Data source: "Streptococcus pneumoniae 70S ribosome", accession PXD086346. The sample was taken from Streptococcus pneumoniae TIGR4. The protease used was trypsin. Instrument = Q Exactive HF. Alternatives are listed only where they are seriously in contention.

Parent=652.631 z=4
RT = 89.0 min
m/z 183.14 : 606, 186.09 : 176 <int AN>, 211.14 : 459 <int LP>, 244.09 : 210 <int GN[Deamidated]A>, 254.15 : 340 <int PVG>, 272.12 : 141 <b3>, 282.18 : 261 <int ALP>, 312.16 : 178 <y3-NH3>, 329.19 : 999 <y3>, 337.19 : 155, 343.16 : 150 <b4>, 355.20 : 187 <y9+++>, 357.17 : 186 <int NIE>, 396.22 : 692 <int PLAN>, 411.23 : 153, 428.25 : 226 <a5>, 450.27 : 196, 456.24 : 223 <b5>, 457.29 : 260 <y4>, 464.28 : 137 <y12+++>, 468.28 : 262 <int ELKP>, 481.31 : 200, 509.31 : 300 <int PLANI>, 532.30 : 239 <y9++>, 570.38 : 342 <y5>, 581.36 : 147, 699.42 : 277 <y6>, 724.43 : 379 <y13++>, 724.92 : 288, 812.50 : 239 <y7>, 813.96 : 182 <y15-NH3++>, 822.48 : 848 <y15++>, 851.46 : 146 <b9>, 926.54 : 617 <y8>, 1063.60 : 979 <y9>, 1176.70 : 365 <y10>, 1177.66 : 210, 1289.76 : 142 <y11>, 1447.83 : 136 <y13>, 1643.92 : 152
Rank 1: VGN[Deamidated]ALPLANIPVGTLIHNIELKPGR
ID confidence: strong
Molecular formula: C118H199N33O33
Theoretical neutral mass: 2606.4908 Da
Matched intensity: 83%
Cleavages seen: 16 of 24
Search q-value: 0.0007
Source protein: Large ribosomal subunit protein uL2 (rplB, Q97SV2)
Neutral mass: 2606.495 Da
Stretches of unproven order: V1-N3, P6-N9, P11-V12, P23-R25